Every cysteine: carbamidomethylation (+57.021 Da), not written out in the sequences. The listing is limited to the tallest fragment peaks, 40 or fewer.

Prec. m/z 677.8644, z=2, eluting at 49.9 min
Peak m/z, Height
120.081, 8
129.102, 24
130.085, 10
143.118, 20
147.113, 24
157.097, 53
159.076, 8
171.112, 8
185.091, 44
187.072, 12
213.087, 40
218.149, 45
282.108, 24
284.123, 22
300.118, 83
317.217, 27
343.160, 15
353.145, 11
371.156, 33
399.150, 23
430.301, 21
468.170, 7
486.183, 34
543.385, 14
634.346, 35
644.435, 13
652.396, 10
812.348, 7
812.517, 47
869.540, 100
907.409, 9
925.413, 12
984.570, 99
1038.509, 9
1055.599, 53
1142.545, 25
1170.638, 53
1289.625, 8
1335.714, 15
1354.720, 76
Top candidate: SPDADGPATLLVAK (near certain, 99%)
Precursor error: +0.2 ppm
Backbone bonds with an ion: 12 of 13
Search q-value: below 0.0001
Protein match: Bifunctional polynucleotide phosphatase/kinase (SMACR_03598, A0A8S8ZZ87)
Position in protein: 85-98
Precursor neutral mass: 1353.714 Da
What each peak is:
| m/z | ion |
|---|---|
| 869.540 | y9 |
| 984.570 | y10 |
| 300.118 | b3 |
| 1354.720 | precursor |
| 1170.638 | y12 |
| 157.097 | a2 |
| 1055.599 | y11 |
| 812.517 | y8 |
| 218.149 | y2 |
| 185.091 | b2 |
| 213.087 | int PD |
| 634.346 | y13^2 |
| 486.183 | b5 |
| 371.156 | b4 |
| 317.217 | y3 |
| 282.108 | b3-H2O |
| 147.113 | y1 |
| 129.102 | y1-H2O |
| 399.150 | int PDAD |
| 284.123 | int PDA |
| 430.301 | y4 |
| 143.118 | int VA-CO |
| 343.160 | a4 |
| 543.385 | y5 |
| 644.435 | y6 |
| 187.072 | int DA |
| 353.145 | b4-H2O |
| 130.085 | y1-NH3 |
| 907.409 | b10-H2O |
| 1038.509 | b11 |
| 159.076 | int DA-CO |
| 171.112 | int VA |
| 812.348 | b9 |
| 468.170 | b5-H2O |

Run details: The sample is from Sordaria macrospora. Recorded for this sample: strain: R19027 (wild type); genotype: wild type; genome: PRJNA391581; material: mycelium; time: 7 days; medium: BMM liquid medium; method: trypsin digestion, pH 8. Proteins were proteolysed with trypsin.